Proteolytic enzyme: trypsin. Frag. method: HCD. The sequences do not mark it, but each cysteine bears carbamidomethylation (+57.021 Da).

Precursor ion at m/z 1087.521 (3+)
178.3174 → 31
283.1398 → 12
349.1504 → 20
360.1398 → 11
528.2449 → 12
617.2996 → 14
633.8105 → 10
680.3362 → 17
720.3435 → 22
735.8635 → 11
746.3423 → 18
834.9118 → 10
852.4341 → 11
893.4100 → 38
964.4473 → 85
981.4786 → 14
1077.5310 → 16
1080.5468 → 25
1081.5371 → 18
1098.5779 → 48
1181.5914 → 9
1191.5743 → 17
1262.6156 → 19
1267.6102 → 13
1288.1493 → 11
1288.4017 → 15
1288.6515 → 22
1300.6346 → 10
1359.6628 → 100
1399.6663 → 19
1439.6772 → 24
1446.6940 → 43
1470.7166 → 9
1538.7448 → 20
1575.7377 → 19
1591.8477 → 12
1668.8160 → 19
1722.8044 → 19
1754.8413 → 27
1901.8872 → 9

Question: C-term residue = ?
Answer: R = arginine.

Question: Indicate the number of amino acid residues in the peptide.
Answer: Number of residues: 29.

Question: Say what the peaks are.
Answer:
* 283.1398 = internal PAN
* 360.1398 = internal TEE
* 617.2996 = y(5)+
* 680.3362 = y(12)++
* 720.3435 = b(13)++
* 746.3423 = y(6)+
* 852.4341 = b(8)+
* 893.4100 = y(7)+
* 964.4473 = y(8)+
* 981.4786 = b(9)+
* 1077.5310 = y(9)+
* 1080.5468 = b(10)+
* 1181.5914 = b(11)+
* 1191.5743 = y(10)+
* 1262.6156 = y(11)+
* 1359.6628 = y(12)+
* 1439.6772 = b(13)+
* 1446.6940 = y(13)+
* 1538.7448 = b(14)+
* 1575.7377 = y(14)+
* 1722.8044 = y(15)+
* 1901.8872 = b(17)+

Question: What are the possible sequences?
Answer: {"YPHLANGVEVTEEVFESPANIAFEQAENR": "99%"}

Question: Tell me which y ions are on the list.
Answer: y5, y6, y7, y8, y9, y10, y11, y12, y13, y14 and y15.